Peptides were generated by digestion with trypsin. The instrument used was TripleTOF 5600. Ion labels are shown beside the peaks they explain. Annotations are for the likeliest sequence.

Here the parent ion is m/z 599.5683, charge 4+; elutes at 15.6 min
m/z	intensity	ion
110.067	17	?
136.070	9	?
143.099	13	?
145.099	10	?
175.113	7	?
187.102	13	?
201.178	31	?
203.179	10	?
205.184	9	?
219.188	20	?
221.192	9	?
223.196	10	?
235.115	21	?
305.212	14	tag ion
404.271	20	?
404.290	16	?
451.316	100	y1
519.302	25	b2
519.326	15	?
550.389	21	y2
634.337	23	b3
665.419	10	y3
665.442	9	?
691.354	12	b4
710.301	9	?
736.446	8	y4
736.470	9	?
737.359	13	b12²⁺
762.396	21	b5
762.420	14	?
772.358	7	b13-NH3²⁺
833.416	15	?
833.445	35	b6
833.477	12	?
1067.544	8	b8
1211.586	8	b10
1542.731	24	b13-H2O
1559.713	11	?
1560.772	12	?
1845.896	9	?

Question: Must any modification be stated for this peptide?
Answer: Yes. To report: an iTRAQ 8-plex tag on the N-terminus, deamidation on N3 and an iTRAQ 8-plex tag on K18.

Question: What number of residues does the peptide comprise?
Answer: 18 residues.

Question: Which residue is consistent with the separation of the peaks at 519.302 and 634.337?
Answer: That is a gap of 115.035, so it matches asparagine (N) with deamidation (residue mass 115.027).

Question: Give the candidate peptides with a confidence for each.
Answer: [iTRAQ8plex]-VDN[Deamidated]GAAPHSGFDSVADVK[iTRAQ8plex]
Confidence in the match: very strong, 99%
Close rivals: nothing close